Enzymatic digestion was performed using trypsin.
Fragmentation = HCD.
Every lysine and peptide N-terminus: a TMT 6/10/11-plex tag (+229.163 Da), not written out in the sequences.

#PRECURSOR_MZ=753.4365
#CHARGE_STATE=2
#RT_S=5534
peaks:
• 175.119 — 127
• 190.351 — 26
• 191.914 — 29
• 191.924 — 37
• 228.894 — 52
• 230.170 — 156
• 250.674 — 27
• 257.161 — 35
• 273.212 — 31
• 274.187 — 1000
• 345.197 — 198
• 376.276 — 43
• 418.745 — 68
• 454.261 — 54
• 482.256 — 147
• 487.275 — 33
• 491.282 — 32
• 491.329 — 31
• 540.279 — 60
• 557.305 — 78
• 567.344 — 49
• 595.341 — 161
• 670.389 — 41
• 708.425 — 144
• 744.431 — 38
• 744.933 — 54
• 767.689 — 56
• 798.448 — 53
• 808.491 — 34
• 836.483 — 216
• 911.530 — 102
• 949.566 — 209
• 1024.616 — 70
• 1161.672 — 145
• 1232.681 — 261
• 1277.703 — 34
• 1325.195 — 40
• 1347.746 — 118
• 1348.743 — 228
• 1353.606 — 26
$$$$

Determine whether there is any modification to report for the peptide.
None to report.

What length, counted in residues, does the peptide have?
It has 11 residues.

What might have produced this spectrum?
DHLLQLPADVR
P(correct): 0.99

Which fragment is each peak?
175.119 y1
230.170 whole tag
257.161 y2-NH3
274.187 y2
345.197 b1
418.745 b5 2+
454.261 a2
482.256 b2
540.279 y5-NH3
557.305 y5
567.344 a3
595.341 b3
670.389 y6
708.425 b4
744.431 prec-H2O 2+
744.933 prec-H2O 2+ isotope
798.448 y7
808.491 a5
836.483 b5
911.530 y8
949.566 b6
1024.616 y9
1161.672 y10
1232.681 b9